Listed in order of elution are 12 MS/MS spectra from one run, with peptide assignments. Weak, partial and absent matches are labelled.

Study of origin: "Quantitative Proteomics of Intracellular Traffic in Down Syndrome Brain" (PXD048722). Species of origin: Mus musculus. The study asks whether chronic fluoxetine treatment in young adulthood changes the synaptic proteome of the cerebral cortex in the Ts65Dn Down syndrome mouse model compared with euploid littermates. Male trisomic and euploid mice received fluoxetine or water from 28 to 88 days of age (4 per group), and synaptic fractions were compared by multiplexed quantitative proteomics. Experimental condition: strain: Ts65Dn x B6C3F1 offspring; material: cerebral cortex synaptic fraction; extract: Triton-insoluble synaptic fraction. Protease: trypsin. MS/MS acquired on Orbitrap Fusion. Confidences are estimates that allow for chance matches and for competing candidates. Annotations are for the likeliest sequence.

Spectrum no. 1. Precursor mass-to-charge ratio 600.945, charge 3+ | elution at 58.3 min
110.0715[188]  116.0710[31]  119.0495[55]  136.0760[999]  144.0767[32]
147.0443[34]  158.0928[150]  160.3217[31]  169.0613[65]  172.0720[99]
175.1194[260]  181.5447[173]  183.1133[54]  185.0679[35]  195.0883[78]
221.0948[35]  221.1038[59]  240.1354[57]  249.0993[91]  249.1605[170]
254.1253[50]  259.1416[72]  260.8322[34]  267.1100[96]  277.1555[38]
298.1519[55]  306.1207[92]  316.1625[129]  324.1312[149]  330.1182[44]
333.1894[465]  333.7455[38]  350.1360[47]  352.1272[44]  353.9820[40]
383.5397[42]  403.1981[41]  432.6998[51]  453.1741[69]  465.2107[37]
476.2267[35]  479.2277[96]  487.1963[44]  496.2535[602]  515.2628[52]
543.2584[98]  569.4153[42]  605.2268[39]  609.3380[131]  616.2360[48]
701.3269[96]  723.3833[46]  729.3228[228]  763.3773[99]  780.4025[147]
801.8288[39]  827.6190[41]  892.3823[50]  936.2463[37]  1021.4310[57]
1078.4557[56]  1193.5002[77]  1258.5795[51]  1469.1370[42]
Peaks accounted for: 175.1194 is y(1), 333.1894 is y(3), 496.2535 is y(4), 609.3380 is y(5), 723.3833 is y(6), 780.4025 is y(7), 1258.5795 is y(11), 277.1555 is b(2), 543.2584 is b(4), 729.3228 is b(6), 892.3823 is b(7), 1021.4310 is b(8), 1078.4557 is b(9), 158.0928 is y(1)-NH3, 316.1625 is y(3)-NH3, 479.2277 is y(4)-NH3, 763.3773 is y(7)-NH3, 249.1605 is a(2), 515.2628 is a(4), 701.3269 is a(6), 144.0767 is int. GN-CO, 172.0720 is int. GN, 195.0883 is int. HG, 221.0948 is int. YG, 249.0993 is int. EH-H2O, 267.1100 is int. EH, 306.1207 is int. EHG-H2O, 324.1312 is int. EHG, 350.1360 is int. GEY, 453.1741 is int. EHGE, 487.1963 is int. HGEY, 110.0715 is Imm-H, 136.0760 is Imm-Y
Peptide: YLEHGEYEGNLYGTR
Certainty: 99%
Backbone bonds with an ion: 10 of 14
Organism: Mus musculus

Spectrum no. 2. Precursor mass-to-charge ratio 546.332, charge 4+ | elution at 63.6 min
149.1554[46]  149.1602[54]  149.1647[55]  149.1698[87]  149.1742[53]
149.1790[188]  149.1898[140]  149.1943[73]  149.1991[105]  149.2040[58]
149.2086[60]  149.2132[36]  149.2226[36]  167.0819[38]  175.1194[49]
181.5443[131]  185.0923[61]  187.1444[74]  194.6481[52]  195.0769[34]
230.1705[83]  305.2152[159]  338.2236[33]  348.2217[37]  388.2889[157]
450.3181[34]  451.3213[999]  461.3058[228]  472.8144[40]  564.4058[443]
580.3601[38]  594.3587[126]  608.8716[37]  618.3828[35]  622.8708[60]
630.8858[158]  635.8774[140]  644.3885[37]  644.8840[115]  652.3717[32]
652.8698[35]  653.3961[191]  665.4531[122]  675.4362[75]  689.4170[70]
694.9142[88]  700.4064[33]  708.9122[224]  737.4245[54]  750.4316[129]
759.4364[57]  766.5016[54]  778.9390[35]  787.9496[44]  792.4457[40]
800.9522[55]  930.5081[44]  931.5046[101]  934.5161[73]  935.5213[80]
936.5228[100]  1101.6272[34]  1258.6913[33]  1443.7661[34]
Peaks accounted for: 451.3213 is y(1), 564.4058 is y(2), 665.4531 is y(3), 766.5016 is y(4), 675.4362 is b(3), 338.2236 is b(3)(2+), 472.8144 is b(5)(2+), 594.3587 is b(7)(2+), 644.8840 is b(8)(2+), 708.9122 is b(9)(2+), 759.4364 is b(10)(2+), 635.8774 is b(8)-H2O(2+), 750.4316 is b(10)-H2O(2+), 800.9522 is b(11)-H2O(2+), 305.2152 is whole tag
Peptide: IK[TMTpro]ELRENTQTTIK[TMTpro]
Certainty: 99%
Backbone bonds with an ion: 8 of 12
Organism: Mus musculus

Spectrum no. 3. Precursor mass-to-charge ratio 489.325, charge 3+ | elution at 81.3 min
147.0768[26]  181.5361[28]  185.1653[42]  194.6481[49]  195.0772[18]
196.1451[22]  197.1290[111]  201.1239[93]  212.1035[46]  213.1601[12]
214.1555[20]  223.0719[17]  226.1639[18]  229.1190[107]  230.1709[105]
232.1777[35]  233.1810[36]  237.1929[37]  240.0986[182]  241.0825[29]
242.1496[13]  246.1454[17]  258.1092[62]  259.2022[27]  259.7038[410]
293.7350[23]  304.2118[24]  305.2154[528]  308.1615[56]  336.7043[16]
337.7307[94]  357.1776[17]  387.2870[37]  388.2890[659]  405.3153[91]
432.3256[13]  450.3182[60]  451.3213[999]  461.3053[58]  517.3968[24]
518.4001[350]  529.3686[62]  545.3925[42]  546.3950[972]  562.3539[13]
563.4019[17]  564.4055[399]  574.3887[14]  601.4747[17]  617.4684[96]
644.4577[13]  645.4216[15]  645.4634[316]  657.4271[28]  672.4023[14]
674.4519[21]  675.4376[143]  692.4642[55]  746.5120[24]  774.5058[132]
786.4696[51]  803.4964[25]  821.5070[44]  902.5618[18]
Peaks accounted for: 451.3213 is y(1), 226.1639 is y(1)(2+), 564.4055 is y(2), 692.4642 is y(3), 821.5070 is y(4), 546.3950 is b(2), 645.4634 is b(3), 774.5058 is b(4), 902.5618 is b(5), 674.4519 is y(3)-H2O, 675.4376 is y(3)-NH3, 803.4964 is y(4)-H2O, 529.3686 is b(2)-NH3, 405.3153 is a(1), 518.4001 is a(2), 617.4684 is a(3), 746.5120 is a(4), 185.1653 is int. LV-CO, 201.1239 is int. VE-CO, 213.1601 is int. LV, 214.1555 is int. QL-CO, 229.1190 is int. VE, 240.0986 is int. EQ-H2O, 242.1496 is int. QL, 258.1092 is int. EQ, 357.1776 is int. VEQ, 305.2154 is whole tag
Peptide: K[TMTpro]LVEQLK[TMTpro]
Certainty: 75%

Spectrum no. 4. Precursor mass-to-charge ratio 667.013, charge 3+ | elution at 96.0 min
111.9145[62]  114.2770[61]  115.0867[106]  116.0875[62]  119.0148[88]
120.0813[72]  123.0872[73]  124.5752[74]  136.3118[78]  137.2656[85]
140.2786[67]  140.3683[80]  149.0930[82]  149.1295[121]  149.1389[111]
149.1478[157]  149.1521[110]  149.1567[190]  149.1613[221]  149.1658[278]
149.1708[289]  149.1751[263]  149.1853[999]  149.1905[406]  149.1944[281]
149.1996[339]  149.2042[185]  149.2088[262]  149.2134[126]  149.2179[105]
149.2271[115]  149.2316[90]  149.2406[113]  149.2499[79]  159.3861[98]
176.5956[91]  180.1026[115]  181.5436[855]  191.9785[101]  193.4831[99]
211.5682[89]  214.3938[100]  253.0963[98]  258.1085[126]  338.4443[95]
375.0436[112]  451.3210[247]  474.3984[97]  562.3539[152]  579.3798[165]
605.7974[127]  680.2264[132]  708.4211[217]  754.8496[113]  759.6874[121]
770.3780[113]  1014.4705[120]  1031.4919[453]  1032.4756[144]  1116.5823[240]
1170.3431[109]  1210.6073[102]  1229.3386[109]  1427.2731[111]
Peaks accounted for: 451.3210 is y(1), 579.3798 is y(2), 708.4211 is y(3), 258.1085 is b(3), 770.3780 is b(7), 1031.4919 is b(9), 562.3539 is y(2)-NH3, 1014.4705 is b(9)-NH3, 115.0867 is a(2), 120.0813 is Imm-F
Peptide: AADLRQDFNLM[Oxidation]EQK[TMTpro]
Certainty: 90%
Backbone bonds with an ion: 6 of 13
Organism: Mus musculus

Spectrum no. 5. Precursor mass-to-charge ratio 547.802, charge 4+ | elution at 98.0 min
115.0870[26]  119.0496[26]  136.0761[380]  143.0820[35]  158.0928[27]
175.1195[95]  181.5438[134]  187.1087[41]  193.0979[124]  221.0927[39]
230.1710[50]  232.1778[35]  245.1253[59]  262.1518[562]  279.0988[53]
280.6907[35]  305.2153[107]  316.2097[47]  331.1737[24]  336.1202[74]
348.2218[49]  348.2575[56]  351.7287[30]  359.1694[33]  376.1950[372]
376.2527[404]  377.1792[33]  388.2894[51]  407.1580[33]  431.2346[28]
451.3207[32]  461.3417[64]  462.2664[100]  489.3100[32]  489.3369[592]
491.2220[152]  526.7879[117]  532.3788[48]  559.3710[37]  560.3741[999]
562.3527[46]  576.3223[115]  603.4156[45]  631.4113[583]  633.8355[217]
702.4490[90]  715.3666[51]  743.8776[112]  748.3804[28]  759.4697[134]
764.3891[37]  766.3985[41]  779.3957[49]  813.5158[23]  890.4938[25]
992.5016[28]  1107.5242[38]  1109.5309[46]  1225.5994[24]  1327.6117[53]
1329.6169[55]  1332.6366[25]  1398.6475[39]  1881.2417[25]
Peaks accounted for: 175.1195 is y(1), 262.1518 is y(2), 377.1792 is y(3), 491.2220 is y(4), 462.2664 is y(5)(2+), 526.7879 is y(6)(2+), 576.3223 is y(7)(2+), 633.8355 is y(8)(2+), 715.3666 is y(9)(2+), 743.8776 is y(10)(2+), 779.3957 is y(11)(2+), 376.2527 is b(1), 489.3369 is b(2), 560.3741 is b(3), 631.4113 is b(4), 702.4490 is b(5), 759.4697 is b(6), 158.0928 is y(1)-NH3, 245.1253 is y(2)-NH3, 359.1694 is y(3)-H2O, 348.2575 is a(1), 461.3417 is a(2), 532.3788 is a(3), 603.4156 is a(4), 115.0870 is int. AA-CO, 143.0820 is int. AA, 193.0979 is int. GY-CO, 221.0927 is int. GY, 279.0988 is int. YD, 336.1202 is int. GYD, 407.1580 is int. AGYD, 562.3527 is int. EK[TMTpro], 136.0761 is Imm-Y, 305.2153 is whole tag
Peptide: [TMTpro]-ALAAAGYDVEK[TMTpro]NN[Deamidated]SR
Certainty: 70%
Competing matches: [TMTpro]-ALAAAGYDVEK[TMTpro]N[Deamidated]NSR (25%)
Same sequence; the site is what is uncertain.

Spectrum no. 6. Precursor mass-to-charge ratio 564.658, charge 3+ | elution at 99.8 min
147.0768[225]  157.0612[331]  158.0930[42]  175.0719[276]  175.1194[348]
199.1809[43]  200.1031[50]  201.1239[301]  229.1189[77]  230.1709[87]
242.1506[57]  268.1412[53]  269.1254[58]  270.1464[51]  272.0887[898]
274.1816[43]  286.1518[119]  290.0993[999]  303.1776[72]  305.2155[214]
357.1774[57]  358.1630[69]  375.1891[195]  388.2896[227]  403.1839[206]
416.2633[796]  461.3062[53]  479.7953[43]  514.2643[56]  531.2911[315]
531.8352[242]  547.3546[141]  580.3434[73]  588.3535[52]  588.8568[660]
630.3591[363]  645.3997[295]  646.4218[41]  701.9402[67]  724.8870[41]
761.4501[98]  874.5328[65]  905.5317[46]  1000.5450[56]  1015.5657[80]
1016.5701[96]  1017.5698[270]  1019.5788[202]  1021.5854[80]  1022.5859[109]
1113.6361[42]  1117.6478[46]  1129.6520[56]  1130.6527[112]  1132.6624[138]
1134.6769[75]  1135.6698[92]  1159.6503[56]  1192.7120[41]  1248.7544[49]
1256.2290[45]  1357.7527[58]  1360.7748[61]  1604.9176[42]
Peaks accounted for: 175.1194 is y(1), 303.1776 is y(2), 416.2633 is y(3), 531.2911 is y(4), 630.3591 is y(5), 531.8352 is y(6)(2+), 588.8568 is y(7)(2+), 645.3997 is y(8)(2+), 701.9402 is y(9)(2+), 175.0719 is b(2), 290.0993 is b(3), 403.1839 is b(4), 158.0930 is y(1)-NH3, 286.1518 is y(2)-NH3, 514.2643 is y(4)-NH3, 580.3434 is y(7)-NH3(2+), 157.0612 is b(2)-H2O, 272.0887 is b(3)-H2O, 147.0768 is a(2), 375.1891 is a(4), 201.1239 is int. DL-CO, 229.1189 is int. DL, 242.1506 is int. LQ, 357.1774 is int. DLQ, 547.3546 is int. NK[TMTpro], 646.4218 is int. NK[TMTpro]V, 761.4501 is int. NK[TMTpro]VD, 305.2155 is whole tag
Peptide: SSDLINK[TMTpro]VDLQR
Certainty: 99%
Backbone bonds with an ion: 10 of 11

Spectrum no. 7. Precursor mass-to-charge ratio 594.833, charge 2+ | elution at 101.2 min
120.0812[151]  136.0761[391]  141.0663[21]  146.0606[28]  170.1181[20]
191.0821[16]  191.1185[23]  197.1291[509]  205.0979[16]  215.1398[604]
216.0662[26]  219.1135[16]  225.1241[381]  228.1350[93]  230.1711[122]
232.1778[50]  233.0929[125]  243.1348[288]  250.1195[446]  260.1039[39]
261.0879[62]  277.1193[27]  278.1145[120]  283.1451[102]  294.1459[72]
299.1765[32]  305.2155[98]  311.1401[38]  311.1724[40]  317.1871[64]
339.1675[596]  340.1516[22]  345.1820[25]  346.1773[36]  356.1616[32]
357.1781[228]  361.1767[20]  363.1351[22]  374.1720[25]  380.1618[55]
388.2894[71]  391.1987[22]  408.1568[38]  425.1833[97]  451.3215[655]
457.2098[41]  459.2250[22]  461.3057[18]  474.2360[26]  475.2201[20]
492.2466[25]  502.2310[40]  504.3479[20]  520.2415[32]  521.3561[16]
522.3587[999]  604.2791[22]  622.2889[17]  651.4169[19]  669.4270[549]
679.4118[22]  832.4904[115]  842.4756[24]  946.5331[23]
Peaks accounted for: 451.3215 is y(1), 522.3587 is y(2), 669.4270 is y(3), 832.4904 is y(4), 946.5331 is y(5), 243.1348 is b(2), 357.1781 is b(3), 520.2415 is b(4), 504.3479 is y(2)-H2O, 651.4169 is y(3)-H2O, 225.1241 is b(2)-H2O, 339.1675 is b(3)-H2O, 340.1516 is b(3)-NH3, 502.2310 is b(4)-H2O, 215.1398 is a(2), 492.2466 is a(4), 191.1185 is int. FA-CO, 219.1135 is int. FA, 228.1350 is int. LN, 250.1195 is int. NY-CO, 278.1145 is int. NY, 283.1451 is int. YF-CO, 311.1401 is int. YF, 391.1987 is int. LNY, 425.1833 is int. NYF, 120.0812 is Imm-F, 136.0761 is Imm-Y, 305.2155 is whole tag
Peptide: ELNYFAK[TMTpro]
Certainty: 98%
Backbone bonds with an ion: 5 of 6
Organism: Mus musculus

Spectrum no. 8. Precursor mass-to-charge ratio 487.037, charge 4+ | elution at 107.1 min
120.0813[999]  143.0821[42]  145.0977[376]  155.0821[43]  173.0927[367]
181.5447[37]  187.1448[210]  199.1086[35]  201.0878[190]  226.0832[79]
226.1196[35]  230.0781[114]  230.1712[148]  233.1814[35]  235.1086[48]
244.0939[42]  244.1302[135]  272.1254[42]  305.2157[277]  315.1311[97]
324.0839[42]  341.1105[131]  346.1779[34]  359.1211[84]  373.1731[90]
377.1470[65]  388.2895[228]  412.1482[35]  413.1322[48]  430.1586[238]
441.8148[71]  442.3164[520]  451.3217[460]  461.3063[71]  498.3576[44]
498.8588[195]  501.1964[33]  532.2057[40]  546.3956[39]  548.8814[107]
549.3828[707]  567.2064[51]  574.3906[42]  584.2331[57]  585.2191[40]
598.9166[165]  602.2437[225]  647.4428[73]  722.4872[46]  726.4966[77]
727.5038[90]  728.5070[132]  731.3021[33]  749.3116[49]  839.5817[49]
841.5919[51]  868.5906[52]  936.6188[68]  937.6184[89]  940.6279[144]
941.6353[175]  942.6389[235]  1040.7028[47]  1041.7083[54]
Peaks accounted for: 451.3217 is y(1), 442.3164 is y(2)(2+), 498.8588 is y(3)(2+), 549.3828 is y(4)(2+), 598.9166 is y(5)(2+), 173.0927 is b(2), 244.1302 is b(3), 373.1731 is b(4), 602.2437 is b(6), 749.3116 is b(7), 155.0821 is b(2)-H2O, 226.1196 is b(3)-H2O, 584.2331 is b(6)-H2O, 585.2191 is b(6)-NH3, 731.3021 is b(7)-H2O, 145.0977 is a(2), 143.0821 is int. AA, 201.0878 is int. AE, 226.0832 is int. EN-H2O, 230.0781 is int. ND, 244.0939 is int. EN, 272.1254 is int. AAE, 315.1311 is int. AEN, 341.1105 is int. END-H2O, 359.1211 is int. END, 377.1470 is int. NDF, 430.1586 is int. AEND, 546.3956 is int. LK[TMTpro], 647.4428 is int. TLK[TMTpro], 120.0813 is Imm-F, 305.2157 is whole tag
Peptide: TAAENDFVTLK[TMTpro]K[TMTpro]
Certainty: 99%
Backbone bonds with an ion: 9 of 11
Organism: Homo sapiens

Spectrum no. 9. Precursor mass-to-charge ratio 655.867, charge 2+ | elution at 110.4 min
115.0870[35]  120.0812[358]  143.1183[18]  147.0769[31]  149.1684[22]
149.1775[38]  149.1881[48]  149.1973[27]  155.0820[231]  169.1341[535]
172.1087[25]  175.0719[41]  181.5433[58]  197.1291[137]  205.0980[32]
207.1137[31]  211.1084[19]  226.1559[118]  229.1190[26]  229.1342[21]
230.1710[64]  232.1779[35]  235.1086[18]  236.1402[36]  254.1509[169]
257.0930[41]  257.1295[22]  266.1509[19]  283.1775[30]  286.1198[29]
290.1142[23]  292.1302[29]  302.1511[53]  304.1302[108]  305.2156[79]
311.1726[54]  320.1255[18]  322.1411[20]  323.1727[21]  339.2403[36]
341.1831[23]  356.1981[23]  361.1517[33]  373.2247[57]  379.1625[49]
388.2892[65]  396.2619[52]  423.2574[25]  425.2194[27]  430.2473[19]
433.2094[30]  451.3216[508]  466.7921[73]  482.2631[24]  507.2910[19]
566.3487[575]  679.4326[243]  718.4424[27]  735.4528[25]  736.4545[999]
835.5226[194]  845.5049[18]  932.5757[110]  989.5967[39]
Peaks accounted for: 451.3216 is y(1), 566.3487 is y(2), 679.4326 is y(3), 736.4545 is y(4), 835.5226 is y(5), 932.5757 is y(6), 466.7921 is y(6)(2+), 989.5967 is y(7), 175.0719 is b(2), 322.1411 is b(3), 379.1625 is b(4), 718.4424 is y(4)-H2O, 304.1302 is b(3)-H2O, 361.1517 is b(4)-H2O, 147.0769 is a(2), 155.0820 is int. GP, 169.1341 is int. PV-CO, 197.1291 is int. PV, 205.0980 is int. FG, 207.1137 is int. SF-CO, 229.1190 is int. LD, 235.1086 is int. SF, 254.1509 is int. GPV, 292.1302 is int. SFG, 302.1511 is int. FGP, 311.1726 is int. GPVG, 482.2631 is int. PVGLD, 120.0812 is Imm-F, 305.2156 is whole tag
Peptide: SSFGPVGLDK[TMTpro]
Certainty: 99%
Backbone bonds with an ion: 8 of 9
Organism: Mus musculus

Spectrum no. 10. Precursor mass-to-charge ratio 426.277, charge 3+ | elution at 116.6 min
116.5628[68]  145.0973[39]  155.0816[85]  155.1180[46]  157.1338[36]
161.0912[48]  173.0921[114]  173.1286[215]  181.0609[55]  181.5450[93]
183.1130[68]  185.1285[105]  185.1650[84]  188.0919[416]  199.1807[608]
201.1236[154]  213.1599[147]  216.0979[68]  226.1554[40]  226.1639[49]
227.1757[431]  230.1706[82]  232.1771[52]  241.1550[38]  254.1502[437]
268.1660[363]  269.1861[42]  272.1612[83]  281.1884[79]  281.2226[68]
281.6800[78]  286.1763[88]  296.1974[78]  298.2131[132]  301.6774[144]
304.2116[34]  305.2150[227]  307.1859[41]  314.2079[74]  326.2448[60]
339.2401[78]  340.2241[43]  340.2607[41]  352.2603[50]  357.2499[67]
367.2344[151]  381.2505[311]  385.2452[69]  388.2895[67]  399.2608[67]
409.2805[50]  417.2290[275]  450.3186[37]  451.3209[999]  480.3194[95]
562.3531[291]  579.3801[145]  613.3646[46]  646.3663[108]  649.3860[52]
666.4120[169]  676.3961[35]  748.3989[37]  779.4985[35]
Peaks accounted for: 451.3209 is y(1), 226.1639 is y(1)(2+), 579.3801 is y(2), 666.4120 is y(3), 779.4985 is y(4), 227.1757 is b(2), 298.2131 is b(3), 399.2608 is b(4), 562.3531 is y(2)-NH3, 281.6800 is y(2)-NH3(2+), 649.3860 is y(3)-NH3, 381.2505 is b(4)-H2O, 480.3194 is b(5)-H2O, 199.1807 is a(2), 145.0973 is int. AT-CO, 155.0816 is int. AT-H2O, 157.1338 is int. LA-CO, 173.0921 is int. AT, 173.1286 is int. TV-CO, 183.1130 is int. TV-H2O, 185.1285 is int. LA, 185.1650 is int. VL-CO, 201.1236 is int. TV, 213.1599 is int. VL, 216.0979 is int. SQ, 254.1502 is int. ATV-H2O, 268.1660 is int. LAT-H2O, 272.1612 is int. ATV, 286.1763 is int. LAT, 296.1974 is int. TVL-H2O, 314.2079 is int. TVL, 385.2452 is int. LATV, 305.2150 is whole tag
Peptide: LLATVLSQK[TMTpro]
Certainty: 99%
Backbone bonds with an ion: 7 of 8
Organism: Mus musculus

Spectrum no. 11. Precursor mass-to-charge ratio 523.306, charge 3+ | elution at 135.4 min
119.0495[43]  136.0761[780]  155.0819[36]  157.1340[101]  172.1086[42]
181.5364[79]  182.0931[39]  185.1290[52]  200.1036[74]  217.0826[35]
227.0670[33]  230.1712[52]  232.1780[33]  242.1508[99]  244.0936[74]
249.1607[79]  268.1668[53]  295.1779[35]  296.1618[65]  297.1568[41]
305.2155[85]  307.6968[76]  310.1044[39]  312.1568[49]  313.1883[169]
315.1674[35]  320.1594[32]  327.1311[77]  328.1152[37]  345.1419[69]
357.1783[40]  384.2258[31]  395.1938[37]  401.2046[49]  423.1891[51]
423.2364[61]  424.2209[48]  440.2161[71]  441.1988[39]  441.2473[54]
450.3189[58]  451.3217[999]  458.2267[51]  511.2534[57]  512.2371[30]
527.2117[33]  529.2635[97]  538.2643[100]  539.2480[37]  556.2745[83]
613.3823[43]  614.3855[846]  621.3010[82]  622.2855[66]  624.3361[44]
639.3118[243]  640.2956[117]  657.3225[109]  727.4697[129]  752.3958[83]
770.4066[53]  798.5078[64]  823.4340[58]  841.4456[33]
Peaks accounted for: 451.3217 is y(1), 614.3855 is y(2), 307.6968 is y(2)(2+), 727.4697 is y(3), 798.5078 is y(4), 200.1036 is b(2), 313.1883 is b(3), 441.2473 is b(4), 556.2745 is b(5), 657.3225 is b(6), 770.4066 is b(7), 841.4456 is b(8), 182.0931 is b(2)-H2O, 295.1779 is b(3)-H2O, 296.1618 is b(3)-NH3, 423.2364 is b(4)-H2O, 424.2209 is b(4)-NH3, 538.2643 is b(5)-H2O, 539.2480 is b(5)-NH3, 639.3118 is b(6)-H2O, 640.2956 is b(6)-NH3, 752.3958 is b(7)-H2O, 823.4340 is b(8)-H2O, 172.1086 is a(2), 157.1340 is int. AL-CO, 185.1290 is int. AL, 217.0826 is int. DT, 242.1508 is int. LQ, 244.0936 is int. QD, 327.1311 is int. QDT-H2O, 345.1419 is int. QDT, 357.1783 is int. LQD, 401.2046 is int. DTLA, 458.2267 is int. LQDT, 136.0761 is Imm-Y, 305.2155 is whole tag
Peptide: QALQDTLALYK[TMTpro]
Certainty: 99%
Backbone bonds with an ion: 9 of 10
Organism: Mus musculus

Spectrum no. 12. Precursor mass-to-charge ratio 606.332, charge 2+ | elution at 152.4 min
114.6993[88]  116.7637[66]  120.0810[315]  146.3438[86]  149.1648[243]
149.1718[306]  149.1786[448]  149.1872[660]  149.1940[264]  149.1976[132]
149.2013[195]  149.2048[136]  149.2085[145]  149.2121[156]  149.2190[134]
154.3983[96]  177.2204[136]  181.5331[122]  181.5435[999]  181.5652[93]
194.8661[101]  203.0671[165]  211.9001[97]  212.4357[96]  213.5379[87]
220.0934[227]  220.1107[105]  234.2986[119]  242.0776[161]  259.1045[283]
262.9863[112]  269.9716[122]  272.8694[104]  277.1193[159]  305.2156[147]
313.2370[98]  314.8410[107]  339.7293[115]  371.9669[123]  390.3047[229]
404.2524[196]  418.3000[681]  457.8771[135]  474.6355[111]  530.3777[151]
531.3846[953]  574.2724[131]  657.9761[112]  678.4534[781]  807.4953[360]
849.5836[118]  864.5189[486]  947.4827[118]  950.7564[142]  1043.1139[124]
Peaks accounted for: 220.0934 is y(2), 418.3000 is b(1), 531.3846 is b(2), 678.4534 is b(3), 807.4953 is b(4), 864.5189 is b(5), 203.0671 is y(2)-NH3, 259.1045 is y(3)-H2O, 390.3047 is a(1), 120.0810 is Imm-F, 305.2156 is whole tag
Peptide: [TMTpro]-LLFEGAGSN
Certainty: 99%
Backbone bonds with an ion: 6 of 8
Organism: Mus musculus
Specificity: one end was not made by the enzyme